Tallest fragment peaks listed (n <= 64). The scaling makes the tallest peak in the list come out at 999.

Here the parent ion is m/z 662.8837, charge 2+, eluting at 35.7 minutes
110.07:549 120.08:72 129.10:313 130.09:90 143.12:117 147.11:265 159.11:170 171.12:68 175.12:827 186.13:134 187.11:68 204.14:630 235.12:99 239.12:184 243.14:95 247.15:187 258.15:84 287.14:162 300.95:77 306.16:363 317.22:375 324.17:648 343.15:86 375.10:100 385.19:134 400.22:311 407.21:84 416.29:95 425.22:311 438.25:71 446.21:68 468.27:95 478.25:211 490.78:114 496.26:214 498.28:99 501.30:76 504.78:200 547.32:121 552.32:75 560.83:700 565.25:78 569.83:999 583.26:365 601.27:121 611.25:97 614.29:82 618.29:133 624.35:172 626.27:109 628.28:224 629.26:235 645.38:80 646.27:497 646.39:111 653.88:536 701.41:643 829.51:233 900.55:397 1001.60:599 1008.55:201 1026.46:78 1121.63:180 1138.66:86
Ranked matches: {"SVHTAKPGMVIGK": "99%"}
PTMs: none
Formula: C58H101N17O16S
Error: +14.8 ppm
Explained intensity: 69%
Cleavage: one end was not made by the enzyme
Fragment assignments:
  110.07 immonium H
  129.10 y1-H2O
  130.09 y1-NH3
  143.12 internal-IG-CO
  147.11 y1
  159.11 a2
  171.12 internal-IG
  186.13 y2-H2O
  187.11 b2
  204.14 y2
  239.12 internal-HT
  306.16 b3-H2O
  317.22 y3
  324.17 b3
  385.19 internal-PGMV
  407.21 b4-H2O
  416.29 y4
  425.22 b4
  438.25 internal-HTAK
  478.25 b5-H2O
  496.26 b5
  498.28 internal-PGMVI
  501.30 y10²⁺
  504.78 b10²⁺
  552.32 b11-H2O²⁺
  560.83 y11-H2O²⁺
  569.83 y11²⁺
  624.35 b6
  653.88 precursor-H2O²⁺
  701.41 y7
  829.51 y8
  900.55 y9
  1001.60 y10
  1008.55 b10
  1121.63 b11
  1138.66 y11

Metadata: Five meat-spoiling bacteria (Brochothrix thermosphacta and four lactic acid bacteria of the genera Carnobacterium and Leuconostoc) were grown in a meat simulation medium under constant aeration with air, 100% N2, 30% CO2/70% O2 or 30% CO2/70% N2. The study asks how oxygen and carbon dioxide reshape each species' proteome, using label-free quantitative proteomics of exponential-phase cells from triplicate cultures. Recorded for this sample: material: bacterial cells; medium: meat simulation medium; time: exponential growth phase. Digest: trypsin. The peptide ions were fragmented by HCD; the mass spectrometer was Q Exactive HF-X.